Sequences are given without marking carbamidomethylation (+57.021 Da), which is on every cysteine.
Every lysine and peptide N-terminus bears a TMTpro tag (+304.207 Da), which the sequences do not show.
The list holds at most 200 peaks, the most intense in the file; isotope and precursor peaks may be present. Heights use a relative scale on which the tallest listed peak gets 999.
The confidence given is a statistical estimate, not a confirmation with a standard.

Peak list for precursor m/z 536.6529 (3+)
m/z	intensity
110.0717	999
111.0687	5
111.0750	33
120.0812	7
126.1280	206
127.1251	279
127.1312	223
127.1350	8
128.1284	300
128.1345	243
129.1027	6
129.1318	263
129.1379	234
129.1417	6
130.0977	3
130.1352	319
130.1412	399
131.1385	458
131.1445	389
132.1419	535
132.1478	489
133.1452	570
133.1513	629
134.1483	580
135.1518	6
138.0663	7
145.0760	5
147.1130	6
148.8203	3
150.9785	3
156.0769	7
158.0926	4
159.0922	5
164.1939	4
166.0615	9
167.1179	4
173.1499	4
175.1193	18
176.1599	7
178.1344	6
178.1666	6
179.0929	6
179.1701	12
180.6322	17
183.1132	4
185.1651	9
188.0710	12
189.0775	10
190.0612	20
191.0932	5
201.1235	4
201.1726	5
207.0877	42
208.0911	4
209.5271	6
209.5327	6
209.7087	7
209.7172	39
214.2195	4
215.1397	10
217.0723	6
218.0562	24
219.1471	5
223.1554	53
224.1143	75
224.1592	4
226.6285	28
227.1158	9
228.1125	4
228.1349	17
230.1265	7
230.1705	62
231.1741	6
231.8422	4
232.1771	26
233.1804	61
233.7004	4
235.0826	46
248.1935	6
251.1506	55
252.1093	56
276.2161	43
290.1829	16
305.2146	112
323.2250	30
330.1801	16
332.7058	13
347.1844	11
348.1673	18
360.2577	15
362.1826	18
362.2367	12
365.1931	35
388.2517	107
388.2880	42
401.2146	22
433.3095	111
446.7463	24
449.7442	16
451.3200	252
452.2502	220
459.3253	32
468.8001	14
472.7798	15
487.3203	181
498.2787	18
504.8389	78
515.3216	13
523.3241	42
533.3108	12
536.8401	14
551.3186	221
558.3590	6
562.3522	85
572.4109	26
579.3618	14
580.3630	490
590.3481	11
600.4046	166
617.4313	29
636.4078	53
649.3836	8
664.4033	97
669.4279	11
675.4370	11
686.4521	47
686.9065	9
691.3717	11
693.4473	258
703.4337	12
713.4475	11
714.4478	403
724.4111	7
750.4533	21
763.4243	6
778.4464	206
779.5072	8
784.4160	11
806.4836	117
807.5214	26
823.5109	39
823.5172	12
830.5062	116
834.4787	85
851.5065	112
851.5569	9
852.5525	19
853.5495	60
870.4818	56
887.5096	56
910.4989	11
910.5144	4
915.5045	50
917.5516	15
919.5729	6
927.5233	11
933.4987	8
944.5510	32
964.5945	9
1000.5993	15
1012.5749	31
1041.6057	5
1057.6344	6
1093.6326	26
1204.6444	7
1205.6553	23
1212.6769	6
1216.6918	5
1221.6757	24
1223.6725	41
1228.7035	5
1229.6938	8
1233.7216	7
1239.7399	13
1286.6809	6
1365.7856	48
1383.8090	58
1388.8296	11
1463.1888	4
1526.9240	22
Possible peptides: {"M[+15.9949]VINHLEK": "near certain, 99%"}
Theoretical neutral mass: 1606.9362 Da
Precursor error: +0.4 ppm
Share of listed intensity explained: 83%
Source protein: T-complex protein 1 subunit theta (CCT8, A0A9F2WJ92)
Organism: Python bivittatus
Neutral mass: 1606.937 Da
Fragment ions: 110.0717 is immonium H, 111.0750 is immonium H isotope, 126.1280 is tag reporter, 127.1251 is tag reporter, 127.1312 is tag reporter, 127.1350 is tag reporter, 128.1284 is tag reporter, 128.1345 is tag reporter, 129.1318 is tag reporter, 129.1379 is tag reporter, 129.1417 is tag reporter, 130.1352 is tag reporter, 130.1412 is tag reporter, 131.1385 is tag reporter, 131.1445 is tag reporter, 132.1419 is tag reporter, 132.1478 is tag reporter, 133.1452 is tag reporter, 133.1513 is tag reporter, 134.1483 is tag reporter, 135.1518 is tag reporter, 223.1554 is internal HL-CO, 224.1143 is internal NH-CO, 224.1592 is internal HL-CO isotope, 228.1349 is internal IN, 251.1506 is internal HL, 252.1093 is internal NH, 305.2146 is intact tag, 365.1931 is internal INH, 433.3095 is y1-H2O, 449.7442 is b5-NH3^2, 451.3200 is y1, 452.2502 is b1, 472.7798 is y5^2, 487.3203 is b2-CH4SO, 515.3216 is p-CH4SO^3, 523.3241 is a2, 533.3108 is b2-H2O, 551.3186 is b2, 562.3522 is y2-H2O, 580.3630 is y2, 600.4046 is b3-CH4SO, 636.4078 is a3, 664.4033 is b3, 675.4370 is y3-H2O, 693.4473 is y3, 714.4478 is b4-CH4SO, 750.4533 is a4, 778.4464 is b4, 830.5062 is y4, 851.5065 is b5-CH4SO, 887.5096 is a5, 915.5045 is b5, 927.5233 is y5-NH3, 944.5510 is y5, 964.5945 is b6-CH4SO, 1057.6344 is y6, 1093.6326 is b7-CH4SO

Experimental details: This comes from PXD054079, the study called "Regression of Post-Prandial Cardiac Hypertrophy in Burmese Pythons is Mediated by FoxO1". The material is from Python bivittatus. Conditions of this sample: material: heart ventricle tissue; mixed: pooled feeding timepoints (TMT multiplex). Enzyme: trypsin. Instrument of acquisition: Q Exactive HF-X. Processing: isotope clusters collapsed and converted to charge 1; other peaks left as measured.